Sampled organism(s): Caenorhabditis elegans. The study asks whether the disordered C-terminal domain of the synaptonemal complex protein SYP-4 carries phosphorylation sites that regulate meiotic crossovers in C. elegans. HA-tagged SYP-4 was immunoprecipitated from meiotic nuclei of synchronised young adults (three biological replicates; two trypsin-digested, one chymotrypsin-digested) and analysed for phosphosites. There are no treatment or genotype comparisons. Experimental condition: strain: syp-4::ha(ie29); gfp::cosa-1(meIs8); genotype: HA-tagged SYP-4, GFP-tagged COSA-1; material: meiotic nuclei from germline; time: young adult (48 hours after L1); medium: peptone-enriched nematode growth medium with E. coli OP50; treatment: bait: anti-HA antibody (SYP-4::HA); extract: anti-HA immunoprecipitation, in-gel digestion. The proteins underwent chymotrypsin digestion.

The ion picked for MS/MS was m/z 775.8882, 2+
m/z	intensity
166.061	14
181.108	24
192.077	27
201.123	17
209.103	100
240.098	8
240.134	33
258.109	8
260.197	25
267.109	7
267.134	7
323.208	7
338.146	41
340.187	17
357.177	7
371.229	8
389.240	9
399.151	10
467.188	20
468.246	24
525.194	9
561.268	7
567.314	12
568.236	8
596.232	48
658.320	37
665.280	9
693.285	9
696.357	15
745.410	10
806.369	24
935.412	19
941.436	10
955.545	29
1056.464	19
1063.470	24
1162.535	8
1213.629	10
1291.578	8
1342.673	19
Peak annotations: y2 +KL = 260.20, y3 +E = 389.24, y6 +EQV = 745.41, y8 +PI = 955.55, y10 +EE = 1213.63, y11 +E = 1342.67, b2 +AH = 209.10, b3 +E = 338.15, b4 +E = 467.19, b5 +E = 596.23, b6 +P = 693.29, b7 +I = 806.37, b8 +E = 935.41, b9 +Q = 1063.47, b10 +V = 1162.54, b11 +E = 1291.58, y3-H2O = 371.23, a2 = 181.11, a5 = 568.24, int. EQ-H2O = 240.10, int. EQ = 258.11, int. HE = 267.11, int. EPI = 340.19, int. EQV = 357.18, int. PIEQ = 468.25, int. HEEE = 525.19, int. PIEQV = 567.31, int. PIEQVE = 696.36
Candidate: AHEEEPIEQVEKL (prob. 99%)
Monoisotopic mass: 1549.7624 Da; Precursor error: -0.4 ppm; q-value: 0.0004; Organism: Caenorhabditis elegans; Observed mass: 1549.762 Da; Peptide ends: one end was not made by the enzyme